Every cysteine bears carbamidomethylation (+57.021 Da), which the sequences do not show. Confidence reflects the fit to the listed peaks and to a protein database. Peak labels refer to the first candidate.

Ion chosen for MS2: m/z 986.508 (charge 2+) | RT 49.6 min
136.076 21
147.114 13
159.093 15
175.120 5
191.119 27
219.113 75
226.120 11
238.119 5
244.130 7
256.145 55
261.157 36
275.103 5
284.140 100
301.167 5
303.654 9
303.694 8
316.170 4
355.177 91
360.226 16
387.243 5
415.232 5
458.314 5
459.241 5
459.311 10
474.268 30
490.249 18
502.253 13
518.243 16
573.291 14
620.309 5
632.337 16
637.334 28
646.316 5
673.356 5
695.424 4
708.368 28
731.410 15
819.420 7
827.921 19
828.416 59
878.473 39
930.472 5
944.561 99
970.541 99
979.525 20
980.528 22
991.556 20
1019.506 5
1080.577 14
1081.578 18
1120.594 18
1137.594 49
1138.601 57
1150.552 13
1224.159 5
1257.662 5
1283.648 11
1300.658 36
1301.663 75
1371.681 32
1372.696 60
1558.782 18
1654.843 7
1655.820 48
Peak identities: 136.076 = imm(Y) | 147.114 = y1 | 159.093 = imm(W) | 191.119 = a2 | 219.113 = b2 | 244.130 = y2-NH3 | 261.157 = y2 | 355.177 = internal-PWA | 360.226 = y3 | 387.243 = a4 | 415.232 = b4 | 474.268 = y4 | 518.243 = internal-PWAY | 620.309 = y5-NH3 | 637.334 = y5 | 708.368 = y6 | 827.921 = y15^2 | 878.473 = y8 | 979.525 = y9 | 980.528 = y9 iso1 | 1080.577 = y10 | 1081.578 = y10 iso1 | 1137.594 = y11 | 1138.601 = y11 iso1 | 1283.648 = y12-NH3 | 1300.658 = y12 | 1371.681 = y13 | 1654.843 = y15
Proposed peptides:
#1 FAVPWAYGTTGLAYNVNK: 99%
Theoretical neutral mass: 1970.9890 Da
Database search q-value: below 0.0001
Precursor neutral mass: 1971.001 Da
Residues the ladder does not order: F1-A2, G11-L12

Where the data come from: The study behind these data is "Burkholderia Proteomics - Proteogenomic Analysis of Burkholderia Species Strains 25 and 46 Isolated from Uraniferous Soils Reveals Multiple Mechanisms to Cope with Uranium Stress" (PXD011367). The sample derives from Burkholderia sp. H5.7(2011). Sample conditions: strain: SRS-46; genome: SAMN08567954; material: cells; treatment: uranyl nitrate; dose: 1000 µM uranium; time: 1 day; medium: 4 M medium with 0.04% yeast extract. The protease here was trypsin. MS/MS acquired on Q Exactive.